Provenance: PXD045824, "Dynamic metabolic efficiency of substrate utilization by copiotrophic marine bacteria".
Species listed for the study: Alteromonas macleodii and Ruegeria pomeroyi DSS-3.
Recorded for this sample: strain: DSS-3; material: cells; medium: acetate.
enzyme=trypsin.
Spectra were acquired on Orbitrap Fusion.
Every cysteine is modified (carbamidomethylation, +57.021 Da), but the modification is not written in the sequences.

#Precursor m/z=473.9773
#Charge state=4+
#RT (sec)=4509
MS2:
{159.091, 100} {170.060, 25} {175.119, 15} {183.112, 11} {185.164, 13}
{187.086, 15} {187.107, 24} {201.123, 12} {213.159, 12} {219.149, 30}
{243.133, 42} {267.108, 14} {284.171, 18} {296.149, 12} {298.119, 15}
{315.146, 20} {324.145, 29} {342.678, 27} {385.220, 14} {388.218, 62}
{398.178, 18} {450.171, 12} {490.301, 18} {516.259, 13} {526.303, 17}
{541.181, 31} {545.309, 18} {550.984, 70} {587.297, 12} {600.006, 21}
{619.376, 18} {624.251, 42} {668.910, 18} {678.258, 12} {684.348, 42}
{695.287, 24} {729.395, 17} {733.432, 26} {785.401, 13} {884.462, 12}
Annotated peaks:
- 159.09: imm W
- 624.25: b5
- 684.35: y6
- 324.15: b2
- 342.68: y6++
- 695.29: b6
- 315.15: internal-GAW
- 284.17: y2
- 385.22: y3
- 516.26: y4
- 785.40: y7
- 296.15: a2
- 884.46: y8
- 587.30: y5
- 678.26: b6-NH3
Suggested sequence: HWENGAWQVTPAMTHK
Probability: 99%
PTMs: none
Theoretical neutral mass: 1891.8788 Da
Explained intensity: 40%
Backbone bonds with an ion: 10 of 15
Organism: Ruegeria pomeroyi